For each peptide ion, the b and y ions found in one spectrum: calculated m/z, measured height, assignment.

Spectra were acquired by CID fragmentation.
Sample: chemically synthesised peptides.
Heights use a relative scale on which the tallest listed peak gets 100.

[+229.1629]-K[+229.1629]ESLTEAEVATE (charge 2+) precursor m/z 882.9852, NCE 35
- m/z=573.842 i=10 annotation=b6(2+)
- m/z=587.428 i=2 annotation=b1
- m/z=609.361 i=11 annotation=b7(2+)
- m/z=673.882 i=65 annotation=b8(2+)
- m/z=716.471 i=3 annotation=b2
- m/z=723.416 i=57 annotation=b9(2+)
- m/z=758.935 i=100 annotation=b10(2+)
- m/z=803.503 i=1 annotation=b3
- m/z=809.459 i=31 annotation=b11(2+)
- m/z=916.587 i=3 annotation=b4
- m/z=1017.634 i=2 annotation=b5
- m/z=1146.677 i=4 annotation=b6
- m/z=1217.714 i=4 annotation=b7
- m/z=1346.757 i=5 annotation=b8
- m/z=1445.825 i=3 annotation=b9
- m/z=1516.862 i=1 annotation=b10

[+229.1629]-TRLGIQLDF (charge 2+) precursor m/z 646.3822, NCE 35
- m/z=281.113 i=1 annotation=y2
- m/z=394.197 i=1 annotation=y3
- m/z=449.787 i=11 annotation=b6(2+)
- m/z=481.277 i=1 annotation=y8(2+)
- m/z=487.319 i=1 annotation=b2
- m/z=506.329 i=9 annotation=b7(2+)
- m/z=563.843 i=100 annotation=b8(2+)
- m/z=770.509 i=2 annotation=b5
- m/z=898.567 i=3 annotation=b6
- m/z=1011.651 i=1 annotation=b7

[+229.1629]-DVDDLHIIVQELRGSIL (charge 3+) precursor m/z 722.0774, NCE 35
- m/z=545.341 i=9 annotation=y5
- m/z=559.292 i=8 annotation=b3
- m/z=674.319 i=92 annotation=b4
- m/z=689.382 i=6 annotation=b10(2+)
- m/z=745.956 i=15 annotation=y13(2+)
- m/z=753.904 i=17 annotation=b11(2+)
- m/z=787.467 i=100 annotation=y7
- m/z=803.470 i=3 annotation=y14(2+)
- m/z=810.446 i=6 annotation=b12(2+)
- m/z=888.496 i=15 annotation=b13(2+)
- m/z=915.526 i=44 annotation=y8
- m/z=917.007 i=23 annotation=b14(2+)
- m/z=924.462 i=11 annotation=b6
- m/z=960.523 i=24 annotation=b15(2+)
- m/z=1014.594 i=56 annotation=y9
- m/z=1017.065 i=12 annotation=b16(2+)
- m/z=1037.547 i=3 annotation=b7
- m/z=1127.678 i=61 annotation=y10
- m/z=1150.631 i=2 annotation=b8
- m/z=1240.762 i=21 annotation=y11

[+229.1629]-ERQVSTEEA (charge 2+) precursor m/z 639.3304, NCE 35
- m/z=348.140 i=2 annotation=y3
- m/z=359.213 i=5 annotation=b1
- m/z=371.724 i=5 annotation=b4(2+)
- m/z=415.240 i=4 annotation=b5(2+)
- m/z=449.188 i=1 annotation=y4
- m/z=465.764 i=8 annotation=b6(2+)
- m/z=515.314 i=10 annotation=b2
- m/z=530.285 i=67 annotation=b7(2+)
- m/z=536.220 i=3 annotation=y5
- m/z=594.807 i=100 annotation=b8(2+)
- m/z=742.441 i=7 annotation=b4
- m/z=763.347 i=1 annotation=y7
- m/z=829.473 i=4 annotation=b5
- m/z=919.448 i=7 annotation=y8
- m/z=930.521 i=3 annotation=b6
- m/z=1059.563 i=9 annotation=b7

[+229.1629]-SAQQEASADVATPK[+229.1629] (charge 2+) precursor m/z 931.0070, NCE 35
- m/z=317.202 i=4 annotation=b1
- m/z=376.276 i=19 annotation=y1
- m/z=388.239 i=6 annotation=b2
- m/z=473.328 i=100 annotation=y2
- m/z=516.298 i=10 annotation=b3
- m/z=574.376 i=21 annotation=y3
- m/z=644.357 i=11 annotation=b4
- m/z=645.413 i=24 annotation=y4
- m/z=744.482 i=48 annotation=y5
- m/z=772.910 i=2 annotation=y13(2+)
- m/z=773.399 i=28 annotation=b5
- m/z=844.436 i=32 annotation=b6
- m/z=859.509 i=12 annotation=y6
- m/z=1002.505 i=10 annotation=b8
- m/z=1017.578 i=15 annotation=y8
- m/z=1088.615 i=16 annotation=y9
- m/z=1117.532 i=63 annotation=b9
- m/z=1216.601 i=27 annotation=b10
- m/z=1217.657 i=18 annotation=y10
- m/z=1287.638 i=33 annotation=b11
- m/z=1345.716 i=10 annotation=y11
- m/z=1388.686 i=51 annotation=b12
- m/z=1473.775 i=3 annotation=y12
- m/z=1544.812 i=3 annotation=y13

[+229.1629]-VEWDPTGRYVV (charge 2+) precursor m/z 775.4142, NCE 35
- m/z=329.239 i=4 annotation=b1
- m/z=458.281 i=8 annotation=b2
- m/z=585.809 i=6 annotation=b8(2+)
- m/z=593.341 i=2 annotation=y5
- m/z=644.361 i=5 annotation=b3
- m/z=667.341 i=7 annotation=b9(2+)
- m/z=716.875 i=20 annotation=b10(2+)
- m/z=759.387 i=100 annotation=b4
- m/z=791.441 i=89 annotation=y7
- m/z=906.468 i=2 annotation=y8
- m/z=957.488 i=1 annotation=b6
- m/z=1092.547 i=5 annotation=y9
- m/z=1221.590 i=4 annotation=y10

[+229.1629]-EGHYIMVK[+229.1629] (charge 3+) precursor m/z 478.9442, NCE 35
- m/z=277.150 i=16 annotation=b3(2+)
- m/z=303.696 i=1 annotation=y3(2+)
- m/z=359.213 i=100 annotation=b1
- m/z=360.238 i=2 annotation=y4(2+)
- m/z=376.276 i=35 annotation=y1
- m/z=415.224 i=74 annotation=b5(2+)
- m/z=416.234 i=41 annotation=b2
- m/z=441.770 i=3 annotation=y5(2+)
- m/z=475.344 i=2 annotation=y2
- m/z=480.744 i=4 annotation=b6(2+)
- m/z=530.278 i=12 annotation=b7(2+)
- m/z=553.293 i=38 annotation=b3
- m/z=606.385 i=74 annotation=y3
- m/z=716.357 i=13 annotation=b4
- m/z=719.469 i=15 annotation=y4
- m/z=829.441 i=3 annotation=b5

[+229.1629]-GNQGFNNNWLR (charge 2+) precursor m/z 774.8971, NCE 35
- m/z=287.192 i=14 annotation=b1
- m/z=288.203 i=11 annotation=y2
- m/z=401.235 i=34 annotation=b2
- m/z=474.282 i=23 annotation=y3
- m/z=529.293 i=86 annotation=b3
- m/z=574.783 i=9 annotation=y9(2+)
- m/z=586.315 i=43 annotation=b4
- m/z=588.325 i=31 annotation=y4
- m/z=702.368 i=26 annotation=y5
- m/z=733.383 i=77 annotation=b5
- m/z=816.411 i=40 annotation=y6
- m/z=847.426 i=57 annotation=b6
- m/z=961.469 i=51 annotation=b7
- m/z=963.480 i=26 annotation=y7
- m/z=1020.501 i=91 annotation=y8
- m/z=1075.512 i=100 annotation=b8
- m/z=1148.560 i=34 annotation=y9
- m/z=1261.591 i=69 annotation=b9
- m/z=1262.603 i=46 annotation=y10
- m/z=1374.675 i=94 annotation=b10

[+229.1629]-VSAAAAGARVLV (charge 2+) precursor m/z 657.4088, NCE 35
- m/z=231.170 i=8 annotation=y2
- m/z=307.703 i=1 annotation=y6(2+)
- m/z=329.239 i=37 annotation=b1
- m/z=330.239 i=9 annotation=y3
- m/z=343.221 i=10 annotation=y7(2+)
- m/z=378.740 i=2 annotation=y8(2+)
- m/z=416.271 i=21 annotation=b2
- m/z=449.777 i=5 annotation=y10(2+)
- m/z=486.340 i=12 annotation=y4
- m/z=487.308 i=23 annotation=b3
- m/z=492.793 i=89 annotation=b9(2+)
- m/z=542.327 i=65 annotation=b10(2+)
- m/z=557.377 i=26 annotation=y5
- m/z=558.345 i=47 annotation=b4
- m/z=598.869 i=92 annotation=b11(2+)
- m/z=614.398 i=83 annotation=y6
- m/z=629.382 i=89 annotation=b5
- m/z=685.436 i=21 annotation=y7
- m/z=700.419 i=35 annotation=b6
- m/z=756.473 i=36 annotation=y8
- m/z=757.441 i=31 annotation=b7
- m/z=827.510 i=47 annotation=y9
- m/z=828.478 i=31 annotation=b8
- m/z=898.547 i=44 annotation=y10
- m/z=984.579 i=4 annotation=b9
- m/z=985.579 i=100 annotation=y11
- m/z=1083.647 i=7 annotation=b10

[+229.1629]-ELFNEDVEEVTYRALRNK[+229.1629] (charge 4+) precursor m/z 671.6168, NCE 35
- m/z=323.714 i=1 annotation=y3(2+)
- m/z=329.552 i=1 annotation=y6(3+)
- m/z=359.213 i=6 annotation=b1
- m/z=376.276 i=16 annotation=y1
- m/z=383.907 i=2 annotation=y7(3+)
- m/z=415.774 i=3 annotation=y5(2+)
- m/z=450.612 i=24 annotation=y9(3+)
- m/z=472.297 i=10 annotation=b2
- m/z=490.319 i=8 annotation=y2
- m/z=493.825 i=36 annotation=y6(2+)
- m/z=536.640 i=5 annotation=y11(3+)
- m/z=569.663 i=100 annotation=y12(3+)
- m/z=575.356 i=5 annotation=y7(2+)
- m/z=608.006 i=16 annotation=y13(3+)
- m/z=619.365 i=16 annotation=b3
- m/z=625.880 i=4 annotation=y8(2+)
- m/z=646.420 i=5 annotation=y3
- m/z=651.020 i=15 annotation=y14(3+)
- m/z=675.414 i=2 annotation=y9(2+)
- m/z=689.034 i=3 annotation=y15(3+)
- m/z=732.050 i=9 annotation=b16(3+)
- m/z=733.408 i=71 annotation=b4
- m/z=738.057 i=8 annotation=y16(3+)
- m/z=739.936 i=7 annotation=y10(2+)
- m/z=759.504 i=2 annotation=y4
- m/z=770.064 i=6 annotation=b17(3+)
- m/z=775.752 i=37 annotation=y17(3+)
- m/z=804.457 i=8 annotation=y11(2+)
- m/z=830.541 i=1 annotation=y5
- m/z=853.991 i=7 annotation=y12(2+)
- m/z=862.451 i=9 annotation=b5
- m/z=911.505 i=4 annotation=y13(2+)
- m/z=927.460 i=9 annotation=b13(2+)
- m/z=962.978 i=1 annotation=b14(2+)
- m/z=976.026 i=8 annotation=y14(2+)
- m/z=977.478 i=29 annotation=b6
- m/z=1033.047 i=2 annotation=y15(2+)
- m/z=1076.546 i=4 annotation=b7
- m/z=1106.582 i=2 annotation=y16(2+)
- m/z=1205.589 i=4 annotation=b8
- m/z=1334.631 i=2 annotation=b9

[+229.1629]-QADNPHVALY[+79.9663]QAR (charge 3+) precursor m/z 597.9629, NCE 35
- m/z=175.119 i=2 annotation=y1
- m/z=246.156 i=2 annotation=y2
- m/z=358.229 i=3 annotation=b1
- m/z=365.668 i=1 annotation=y5(2+)
- m/z=374.215 i=4 annotation=y3
- m/z=401.186 i=2 annotation=y6(2+)
- m/z=429.266 i=2 annotation=b2
- m/z=446.727 i=75 annotation=b6(2+)
- m/z=450.721 i=1 annotation=y7(2+)
- m/z=496.262 i=41 annotation=b7(2+)
- m/z=519.250 i=28 annotation=y8(2+)
- m/z=531.780 i=18 annotation=b8(2+)
- m/z=544.293 i=100 annotation=b3
- m/z=567.776 i=26 annotation=y9(2+)
- m/z=588.322 i=15 annotation=b9(2+)
- m/z=617.244 i=12 annotation=y4
- m/z=624.798 i=31 annotation=y10(2+)
- m/z=658.336 i=34 annotation=b4
- m/z=709.837 i=5 annotation=b10(2+)
- m/z=717.830 i=10 annotation=y12(2+)
- m/z=730.328 i=22 annotation=y5
- m/z=755.389 i=4 annotation=b5
- m/z=773.866 i=13 annotation=b11(2+)
- m/z=801.365 i=72 annotation=y6
- m/z=809.385 i=13 annotation=b12(2+)
- m/z=892.447 i=3 annotation=b6
- m/z=900.434 i=29 annotation=y7
- m/z=991.516 i=1 annotation=b7
- m/z=1037.493 i=3 annotation=y8
- m/z=1248.589 i=1 annotation=y10

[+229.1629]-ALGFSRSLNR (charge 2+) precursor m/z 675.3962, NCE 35
- m/z=301.207 i=4 annotation=b1
- m/z=414.291 i=8 annotation=b2
- m/z=471.313 i=8 annotation=b3
- m/z=489.278 i=8 annotation=y4
- m/z=525.296 i=8 annotation=y9(2+)
- m/z=588.340 i=46 annotation=b9(2+)
- m/z=618.381 i=23 annotation=b4
- m/z=645.379 i=100 annotation=y5
- m/z=705.413 i=4 annotation=b5
- m/z=861.514 i=4 annotation=b6
- m/z=879.480 i=4 annotation=y7
- m/z=1175.673 i=15 annotation=b9